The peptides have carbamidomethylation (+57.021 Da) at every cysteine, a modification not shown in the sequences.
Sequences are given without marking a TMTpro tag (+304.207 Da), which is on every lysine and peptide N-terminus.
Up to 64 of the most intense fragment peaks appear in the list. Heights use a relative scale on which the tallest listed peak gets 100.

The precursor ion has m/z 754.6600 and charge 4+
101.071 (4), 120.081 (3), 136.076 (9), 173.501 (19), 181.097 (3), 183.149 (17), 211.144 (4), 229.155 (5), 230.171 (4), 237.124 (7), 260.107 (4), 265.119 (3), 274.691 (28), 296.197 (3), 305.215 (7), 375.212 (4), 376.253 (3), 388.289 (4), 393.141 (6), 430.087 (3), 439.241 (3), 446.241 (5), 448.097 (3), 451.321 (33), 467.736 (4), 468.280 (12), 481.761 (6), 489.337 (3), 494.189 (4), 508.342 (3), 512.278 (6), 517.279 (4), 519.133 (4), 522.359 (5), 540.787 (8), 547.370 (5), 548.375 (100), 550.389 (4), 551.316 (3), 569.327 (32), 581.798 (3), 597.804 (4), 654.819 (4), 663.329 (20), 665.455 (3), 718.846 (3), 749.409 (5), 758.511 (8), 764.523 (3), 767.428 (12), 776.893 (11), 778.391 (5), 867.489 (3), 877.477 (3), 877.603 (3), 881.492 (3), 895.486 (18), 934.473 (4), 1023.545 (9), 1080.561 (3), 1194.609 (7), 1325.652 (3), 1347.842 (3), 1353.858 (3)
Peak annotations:
y2+ 548.375
y1+ 451.321
b2+ 569.327
y2++ 274.691
b5+ 895.486
internal PI-CO 183.149
b4+ 767.428
b1+ 468.280
imm Y 136.076
b6+ 1023.545
y4+ 758.511
b8+ 1194.609
internal TY-CO 237.124
cleaved tag 305.215
internal YGGD 393.141
internal PI 211.144
imm Q 101.071
internal MQ 260.107
internal TY 265.119
b7+ 1080.561
b5-H2O+ 877.477
b9+ 1325.652
a5+ 867.489
b2-H2O+ 551.316
Peptide candidates:
1. YTPTQQGNMQVLVTYGGDPIPK 99%
Explained intensity: 63%
Backbone bonds with an ion: 11 of 21
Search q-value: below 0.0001
Protein match: Filamin-B (Flnb, Q80X90)
Neutral mass: 3014.611 Da
Order taken from the database: P3-T4, Q10-D18, P19-I20

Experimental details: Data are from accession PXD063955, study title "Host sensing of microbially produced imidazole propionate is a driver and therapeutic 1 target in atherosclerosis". The material is from Mus musculus. The enzyme used for digestion was trypsin. Fragmentation was carried out by HCD, with Orbitrap Fusion as the instrument.